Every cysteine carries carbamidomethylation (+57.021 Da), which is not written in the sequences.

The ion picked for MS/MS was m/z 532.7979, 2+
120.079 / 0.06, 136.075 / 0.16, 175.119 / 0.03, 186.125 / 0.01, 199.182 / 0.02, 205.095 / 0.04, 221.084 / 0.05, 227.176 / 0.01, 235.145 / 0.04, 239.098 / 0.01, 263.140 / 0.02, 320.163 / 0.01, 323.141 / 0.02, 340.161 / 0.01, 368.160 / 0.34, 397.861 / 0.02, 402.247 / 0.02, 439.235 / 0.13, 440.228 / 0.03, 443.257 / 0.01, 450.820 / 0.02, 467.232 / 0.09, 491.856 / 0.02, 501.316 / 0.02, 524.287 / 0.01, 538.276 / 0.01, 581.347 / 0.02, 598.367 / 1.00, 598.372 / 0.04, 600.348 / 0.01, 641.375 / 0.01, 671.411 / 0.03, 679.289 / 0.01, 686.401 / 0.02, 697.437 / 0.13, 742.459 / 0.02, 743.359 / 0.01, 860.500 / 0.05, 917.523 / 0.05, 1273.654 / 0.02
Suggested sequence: FGYVPVINR
Confidence in the match: 0.99
Modifications: none | Chemical formula: C51H77N13O12 | Monoisotopic mass: 1063.5815 Da | Mass error: -0.2 ppm | Matched intensity: 83% | Bonds covered: 7 of 8 | Stretches of unproven order: I7-N8
Ion assignments:
120.079 / 0.06 [imm. F], 136.075 / 0.16 [imm. Y], 175.119 / 0.03 [y1], 186.125 / 0.01 [?], 199.182 / 0.02 [?], 205.095 / 0.04 [b2], 221.084 / 0.05 [?], 227.176 / 0.01 [?], 235.145 / 0.04 [internal YV-CO], 239.098 / 0.01 [?], 263.140 / 0.02 [internal YV], 320.163 / 0.01 [internal GYV], 323.141 / 0.02 [?], 340.161 / 0.01 [?], 368.160 / 0.34 [b3], 397.861 / 0.02 [?], 402.247 / 0.02 [y3], 439.235 / 0.13 [a4], 440.228 / 0.03 [?], 443.257 / 0.01 [?], 450.820 / 0.02 [?], 467.232 / 0.09 [b4], 491.856 / 0.02 [?], 501.316 / 0.02 [y4], 524.287 / 0.01 [p-NH3(2+)], 538.276 / 0.01 [?], 581.347 / 0.02 [y5-NH3], 598.367 / 1.00 [y5], 598.372 / 0.04 [?], 600.348 / 0.01 [?], 641.375 / 0.01 [?], 671.411 / 0.03 [?], 679.289 / 0.01 [?], 686.401 / 0.02 [?], 697.437 / 0.13 [y6], 742.459 / 0.02 [?], 743.359 / 0.01 [?], 860.500 / 0.05 [y7], 917.523 / 0.05 [y8], 1273.654 / 0.02 [?]

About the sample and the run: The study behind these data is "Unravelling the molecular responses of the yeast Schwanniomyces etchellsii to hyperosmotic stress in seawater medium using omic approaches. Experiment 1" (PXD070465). Proteolytic enzyme: trypsin. Run on TripleTOF 6600+.